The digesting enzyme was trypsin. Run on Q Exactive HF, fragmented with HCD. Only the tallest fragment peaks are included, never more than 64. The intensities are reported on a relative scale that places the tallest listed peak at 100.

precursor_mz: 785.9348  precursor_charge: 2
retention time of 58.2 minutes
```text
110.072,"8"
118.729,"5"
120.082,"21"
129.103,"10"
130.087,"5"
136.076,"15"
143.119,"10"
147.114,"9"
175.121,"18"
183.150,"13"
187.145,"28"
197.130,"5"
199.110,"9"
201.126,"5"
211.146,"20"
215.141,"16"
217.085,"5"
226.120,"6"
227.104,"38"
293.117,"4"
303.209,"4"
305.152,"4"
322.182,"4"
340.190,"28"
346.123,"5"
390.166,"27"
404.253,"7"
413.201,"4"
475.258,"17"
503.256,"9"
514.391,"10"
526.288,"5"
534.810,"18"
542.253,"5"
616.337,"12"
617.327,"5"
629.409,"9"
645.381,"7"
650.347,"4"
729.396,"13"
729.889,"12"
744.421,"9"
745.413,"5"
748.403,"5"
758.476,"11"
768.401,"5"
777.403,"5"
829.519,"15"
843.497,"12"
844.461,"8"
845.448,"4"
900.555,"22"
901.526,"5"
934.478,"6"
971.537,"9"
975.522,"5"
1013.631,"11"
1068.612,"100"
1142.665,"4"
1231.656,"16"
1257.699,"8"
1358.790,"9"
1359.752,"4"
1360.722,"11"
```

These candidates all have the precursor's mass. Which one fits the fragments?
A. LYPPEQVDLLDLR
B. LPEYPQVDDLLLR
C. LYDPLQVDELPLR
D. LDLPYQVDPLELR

Option B.

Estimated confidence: 0.99
Marked peaks:
| m/z | ion |
|---|---|
| 136.076 | Y immonium |
| 175.121 | y1 |
| 183.150 | a2 |
| 199.110 | int(PE-CO) |
| 211.146 | b2 |
| 226.120 | int(PQ) |
| 227.104 | int(PE) |
| 293.117 | int(EY) |
| 322.182 | b3-H2O |
| 340.190 | b3 |
| 390.166 | int(PEY) |
| 475.258 | a4 |
| 503.256 | b4 |
| 526.288 | y9-NH3^2 |
| 534.810 | y9^2 |
| 616.337 | y10^2 |
| 629.409 | y5 |
| 729.396 | y12^2 |
| 744.421 | y6 |
| 777.403 | prec-NH3^2 |
| 843.497 | y7 |
| 971.537 | y8 |
| 1068.612 | y9 |
| 1231.656 | y10 |
| 1360.722 | y11 |